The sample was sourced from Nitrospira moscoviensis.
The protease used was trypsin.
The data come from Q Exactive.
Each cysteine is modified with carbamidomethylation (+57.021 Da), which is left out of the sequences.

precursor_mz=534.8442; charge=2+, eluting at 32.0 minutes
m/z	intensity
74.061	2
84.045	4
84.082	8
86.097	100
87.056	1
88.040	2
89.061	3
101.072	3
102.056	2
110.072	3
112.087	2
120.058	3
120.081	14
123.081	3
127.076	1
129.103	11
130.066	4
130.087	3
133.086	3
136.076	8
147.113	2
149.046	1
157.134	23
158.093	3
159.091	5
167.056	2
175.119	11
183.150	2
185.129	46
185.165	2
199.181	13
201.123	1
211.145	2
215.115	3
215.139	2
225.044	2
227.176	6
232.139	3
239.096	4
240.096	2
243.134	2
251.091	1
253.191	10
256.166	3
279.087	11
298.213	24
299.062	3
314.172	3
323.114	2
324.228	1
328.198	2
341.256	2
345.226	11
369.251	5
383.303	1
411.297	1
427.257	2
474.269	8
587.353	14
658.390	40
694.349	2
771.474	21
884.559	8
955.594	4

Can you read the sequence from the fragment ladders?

From precursor m/z 534.8442 and charge 2+, the neutral mass comes to 1067.674 Da.

The y-ion series, read from the C-terminus, with a start of 19.018 (water plus a proton):
y1 175.119: +156.101 = R
y2 232.139: +57.020 = G
y3 345.226: +113.087 = L/I
y4 474.269: +129.043 = E
y5 587.353: +113.084 = L/I
y6 658.390: +71.037 = A
y7 771.474: +113.084 = L/I
y8 884.559: +113.085 = L/I
y9 955.594: +71.035 = A
Whole peptide (MH+) minus the last y ion: 113.09 = L/I

Start at 1.007 (a proton) and follow the b series from the N-terminus:
b2 185.129: +184.122 = maybe A + L/I; order not shown
b3 298.213: +113.084 = L/I
b4 411.297: +113.084 = L/I

It matches LALLAIELGR, which is 1067.670 Da by calculation. Note that the steps do not separate L from I.

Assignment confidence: near certain, 99%
Assignments:
imm(E-H2O)	84.045
imm(L/I)	86.097
imm(E)	102.056
imm(R-NH3)	112.087
a(2)	157.134
y(1)-NH3	158.093
y(1)	175.119
b(2)	185.129
int(LL-CO)	199.181
y(2)-NH3	215.115
int(IE-CO)	215.139
int(LL)	227.176
y(2)	232.139
int(IE)	243.134
b(3)	298.213
int(AIE)	314.172
y(3)-NH3	328.198
y(3)	345.226
int(ALLA)	369.251
a(4)	383.303
b(4)	411.297
int(LAIE)	427.257
y(4)	474.269
y(5)	587.353
y(6)	658.390
y(7)	771.474
y(8)	884.559
y(9)	955.594